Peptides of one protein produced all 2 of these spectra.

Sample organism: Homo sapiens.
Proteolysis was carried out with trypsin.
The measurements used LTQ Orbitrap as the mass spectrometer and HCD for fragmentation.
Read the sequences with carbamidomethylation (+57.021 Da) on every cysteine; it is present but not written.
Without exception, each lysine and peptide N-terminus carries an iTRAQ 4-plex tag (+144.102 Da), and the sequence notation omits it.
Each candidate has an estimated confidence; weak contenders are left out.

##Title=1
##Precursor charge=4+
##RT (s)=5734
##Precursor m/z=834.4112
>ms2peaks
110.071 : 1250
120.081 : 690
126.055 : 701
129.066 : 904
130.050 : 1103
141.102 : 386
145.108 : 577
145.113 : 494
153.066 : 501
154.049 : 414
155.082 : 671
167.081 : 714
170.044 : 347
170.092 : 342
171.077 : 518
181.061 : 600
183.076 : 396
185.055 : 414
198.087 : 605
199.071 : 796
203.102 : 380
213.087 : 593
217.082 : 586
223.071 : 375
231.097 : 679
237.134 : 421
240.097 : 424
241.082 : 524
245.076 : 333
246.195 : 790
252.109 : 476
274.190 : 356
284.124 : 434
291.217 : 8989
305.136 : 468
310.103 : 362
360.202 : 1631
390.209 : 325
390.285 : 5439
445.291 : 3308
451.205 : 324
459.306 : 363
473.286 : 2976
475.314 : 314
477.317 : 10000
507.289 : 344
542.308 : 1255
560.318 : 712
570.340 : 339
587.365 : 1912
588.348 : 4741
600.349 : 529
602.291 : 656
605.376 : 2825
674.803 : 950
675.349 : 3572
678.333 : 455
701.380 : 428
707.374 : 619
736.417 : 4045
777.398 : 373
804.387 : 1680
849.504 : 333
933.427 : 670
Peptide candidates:
#1 TNISDEESEQATEMLVHNAQNLMQSVK [confident]
Peak identities: H immonium 110.071, internal ES-H2O 199.071, internal TE-CO 203.102, internal TE-H2O 213.087, internal ES 217.082, internal TE 231.097, internal VH 237.134, internal DE 245.076, internal HN 252.109, y1-NH3+ 274.190, y1+ 291.217, b2+ 360.202, y2+ 390.285, a3+ 445.291, internal HNAQ 451.205, y3-H2O+ 459.306, b3+ 473.286, y3+ 477.317, b4-H2O+ 542.308, b4+ 560.318, y4-H2O+ 587.365, y4-NH3+ 588.348, y4+ 605.376, b5+ 675.349, y11++ 707.374, y5+ 736.417, b6+ 804.387, y6+ 849.504, b7+ 933.427

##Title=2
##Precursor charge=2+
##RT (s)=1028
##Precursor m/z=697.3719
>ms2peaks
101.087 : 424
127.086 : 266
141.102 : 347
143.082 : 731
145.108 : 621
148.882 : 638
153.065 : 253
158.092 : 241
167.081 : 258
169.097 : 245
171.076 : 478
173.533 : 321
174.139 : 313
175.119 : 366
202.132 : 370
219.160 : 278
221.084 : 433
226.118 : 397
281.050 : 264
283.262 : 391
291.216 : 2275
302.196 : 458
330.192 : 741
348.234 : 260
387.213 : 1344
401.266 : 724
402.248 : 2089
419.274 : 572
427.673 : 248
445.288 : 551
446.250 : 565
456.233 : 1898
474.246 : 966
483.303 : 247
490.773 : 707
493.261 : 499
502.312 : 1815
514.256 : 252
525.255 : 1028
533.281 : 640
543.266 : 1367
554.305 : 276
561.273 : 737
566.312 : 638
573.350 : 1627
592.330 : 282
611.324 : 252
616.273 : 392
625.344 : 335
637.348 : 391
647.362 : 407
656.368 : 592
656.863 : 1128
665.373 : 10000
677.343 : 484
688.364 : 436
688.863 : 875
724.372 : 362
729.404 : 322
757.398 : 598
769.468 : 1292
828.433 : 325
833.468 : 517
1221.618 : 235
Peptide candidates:
#1 GQGSSPVAM[+15.9949]QK [confident]
Peak identities: tag ion 145.108, a1+ 174.139, b1+ 202.132, y1+ 291.216, a2+ 302.196, b2+ 330.192, b3+ 387.213, y2-H2O+ 401.266, y2-NH3+ 402.248, y2+ 419.274, a4+ 446.250, b4-H2O+ 456.233, b4+ 474.246, y3-CH4SO+ 502.312, a5+ 533.281, b5-H2O+ 543.266, b5+ 561.273, y3+ 566.312, y4-CH4SO+ 573.350, y4+ 637.348, precursor-CH4SO++ 665.373, precursor-H2O++ 688.364, precursor-NH3++ 688.863, a7+ 729.404, b7+ 757.398, y6-CH4SO+ 769.468, b8+ 828.433, y6+ 833.468

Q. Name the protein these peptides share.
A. Vinculin (VCL, P18206).

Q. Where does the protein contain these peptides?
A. GQGSSPVAMQK (342-352), TNISDEESEQATEMLVHNAQNLMQSVK (1077-1103).

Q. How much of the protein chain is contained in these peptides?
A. The peptides cover 38 of the 1134 residues, i.e. 3%.